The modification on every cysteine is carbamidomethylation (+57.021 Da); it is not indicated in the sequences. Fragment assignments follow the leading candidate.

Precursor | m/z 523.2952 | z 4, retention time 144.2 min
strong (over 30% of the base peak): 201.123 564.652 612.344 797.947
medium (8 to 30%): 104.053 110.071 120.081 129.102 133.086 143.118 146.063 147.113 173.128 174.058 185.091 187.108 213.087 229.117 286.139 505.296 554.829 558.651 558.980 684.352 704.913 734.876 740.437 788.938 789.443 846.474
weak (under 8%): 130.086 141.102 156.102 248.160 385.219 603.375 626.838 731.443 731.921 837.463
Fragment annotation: 147.113 -> y1, 248.160 -> y2, 385.219 -> y3, 704.913 -> y12²⁺, 740.437 -> y13²⁺, 797.947 -> y14²⁺, 846.474 -> y15²⁺, 564.652 -> y15³⁺, 229.117 -> b2, 286.139 -> b3, 129.102 -> y1-H2O, 130.086 -> y1-NH3, 731.921 -> y13-NH3²⁺, 788.938 -> y14-H2O²⁺, 837.463 -> y15-H2O²⁺, 201.123 -> a2, 185.091 -> int(PD-CO), 213.087 -> int(PD), 110.071 -> imm. H, 789.443 -> y14-H2O²⁺ 13C
ID: DIGIPDATGRLEILQIHTK
How sure: very strong, 99%
Molecular formula: C92H156N26O29
Precursor error: -0.7 ppm
Matched intensity: 58%
Backbone bonds with an ion: 9 of 18
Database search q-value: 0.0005
From protein: Transitional endoplasmic reticulum ATPase (VCP, P55072)
Location: 368-386
Species: Homo sapiens
Precursor neutral mass: 2089.152 Da
Termini: one end was not made by the enzyme

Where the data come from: Organism: Homo sapiens. Experimental condition: material: brain; extract: sarkosyl-insoluble fraction; method: label-free LC-MS/MS, Q Exactive Plus. Digestion was done with trypsin. Ions fragmented via HCD.